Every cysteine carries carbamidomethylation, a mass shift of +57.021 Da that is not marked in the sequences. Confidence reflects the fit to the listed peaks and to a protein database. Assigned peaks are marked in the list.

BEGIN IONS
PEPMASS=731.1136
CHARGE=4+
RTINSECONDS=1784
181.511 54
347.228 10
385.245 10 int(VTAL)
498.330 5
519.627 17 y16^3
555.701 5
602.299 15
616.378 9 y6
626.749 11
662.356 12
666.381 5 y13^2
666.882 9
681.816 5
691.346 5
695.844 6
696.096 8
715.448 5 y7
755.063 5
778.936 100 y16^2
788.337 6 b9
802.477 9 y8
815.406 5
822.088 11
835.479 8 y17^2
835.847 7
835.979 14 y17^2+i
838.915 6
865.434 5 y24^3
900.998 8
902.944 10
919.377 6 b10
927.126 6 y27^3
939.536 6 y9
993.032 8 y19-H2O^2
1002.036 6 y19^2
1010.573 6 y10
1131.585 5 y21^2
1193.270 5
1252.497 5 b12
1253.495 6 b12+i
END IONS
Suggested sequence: AAGGATCAQMWM[Oxidation]IPGAHALAHSVGVTALR - 0.75 or AAGGATCAQM[Oxidation]WMIPGAHALAHSVGVTALR - 0.10
The site of the modification is ambiguous.
Protein match: Uncharacterized protein (CHLRE_17g728650v5, A0A2K3CQT7); Position in protein: 399-427; Protein's organism: Chlamydomonas reinhardtii; Measured neutral mass: 2920.425 Da

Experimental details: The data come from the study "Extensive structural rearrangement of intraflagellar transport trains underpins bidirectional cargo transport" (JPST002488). The sample was prepared from Chlamydomonas reinhardtii. Conditions of this sample: strain: CC-4422 (dhc1b-3, mt+); genotype: dhc1b-3 temperature-sensitive dynein-2 heavy chain mutant; material: cilia; treatment: 34 °C for 10 hours, in situ DSSO cross-linking; medium: Tris-acetate-phosphate (TAP); extract: DSSO cross-linked peptides, size exclusion chromatography fraction; fraction: SEC A4. Proteolytic enzyme: trypsin. Data were collected on Orbitrap Eclipse.